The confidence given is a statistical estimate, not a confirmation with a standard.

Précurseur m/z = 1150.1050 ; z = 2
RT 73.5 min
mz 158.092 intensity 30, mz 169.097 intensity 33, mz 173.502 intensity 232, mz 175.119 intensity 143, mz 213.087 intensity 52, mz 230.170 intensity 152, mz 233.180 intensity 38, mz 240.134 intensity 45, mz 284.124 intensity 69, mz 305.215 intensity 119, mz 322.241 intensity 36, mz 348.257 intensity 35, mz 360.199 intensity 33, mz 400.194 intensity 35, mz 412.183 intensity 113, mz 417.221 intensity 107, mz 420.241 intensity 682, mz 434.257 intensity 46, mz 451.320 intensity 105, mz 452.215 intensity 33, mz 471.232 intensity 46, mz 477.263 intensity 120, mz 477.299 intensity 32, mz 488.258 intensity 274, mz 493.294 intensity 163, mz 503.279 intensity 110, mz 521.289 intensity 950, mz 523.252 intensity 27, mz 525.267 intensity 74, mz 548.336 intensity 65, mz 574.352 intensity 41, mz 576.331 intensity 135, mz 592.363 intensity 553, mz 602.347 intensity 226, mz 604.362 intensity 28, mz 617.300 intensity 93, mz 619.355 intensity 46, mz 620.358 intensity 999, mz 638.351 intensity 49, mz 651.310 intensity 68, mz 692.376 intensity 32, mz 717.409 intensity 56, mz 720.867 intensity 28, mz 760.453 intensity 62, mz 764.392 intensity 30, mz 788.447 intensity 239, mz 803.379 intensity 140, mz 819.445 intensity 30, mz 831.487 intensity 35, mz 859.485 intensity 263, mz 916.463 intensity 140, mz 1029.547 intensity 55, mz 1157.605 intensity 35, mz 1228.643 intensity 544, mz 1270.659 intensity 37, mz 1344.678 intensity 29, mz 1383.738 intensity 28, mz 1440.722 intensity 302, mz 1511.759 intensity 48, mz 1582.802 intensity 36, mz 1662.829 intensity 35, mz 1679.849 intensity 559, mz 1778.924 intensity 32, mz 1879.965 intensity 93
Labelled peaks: 175.119: y1 +R, 360.199: y3 +GQ, 417.221: y4 +G, 488.258: y5 +A, 617.300: y6 +E, 803.379: y7 +W, 916.463: y8 +L, 1029.547: y9 +I, 1157.605: y10 +Q, 1228.643: y11 +A, 1440.722: y13 +PD, 720.867: y13 2+, 1511.759: y14 +A, 1582.802: y15 +A, 1679.849: y16 +P, 1778.924: y17 +V, 1879.965: y18 +T, 420.241: b1 +(+304.21)-D, 521.289: b2 +T, 620.358: b3 +V, 717.409: b4 +P, 788.447: b5 +A, 859.485: b6 +A, 1270.659: b10, 1383.738: b11 +I, 158.092: y1-NH3, 400.194: y4-NH3, 471.232: y5-NH3, 1662.829: y16-NH3, 503.279: b2-H2O, 602.347: b3-H2O, 493.294: a2, 592.363: a3, 760.453: a5, 831.487: a6, 169.097: int. PA, 213.087: int. PD, 240.134: int. PAA, 284.124: int. APD, 412.183: int. PDAQ, 452.215: int. PAAPD, 523.252: int. PAAPDA, 525.267: int. PDAQI, 638.351: int. PDAQIL, 305.215: cleaved tag
Suggested sequence: (+304.21)-DTVPAAPDAQILWEAGGQR, probability 0.99
Precursor mass error: +1.1 ppm | Intensity explained: 86% | Bond coverage: 16 of 18 | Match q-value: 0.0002 | Protein match: Transmembrane protein 229A (Tmem229a, A0ABK0LBW2) | Species: Rattus norvegicus | Neutral mass: 2298.195 Da | Order not fixed by the main ion series: P7-D8, G17-Q18

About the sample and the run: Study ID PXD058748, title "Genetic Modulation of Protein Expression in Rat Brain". The analysed material came from Rattus norvegicus. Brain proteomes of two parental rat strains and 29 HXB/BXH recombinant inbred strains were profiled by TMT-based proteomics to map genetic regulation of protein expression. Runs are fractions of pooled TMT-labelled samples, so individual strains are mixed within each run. The sample: material: whole brain. Digestion enzyme: trypsin. Fragmentation: HCD; instrument: Orbitrap Fusion.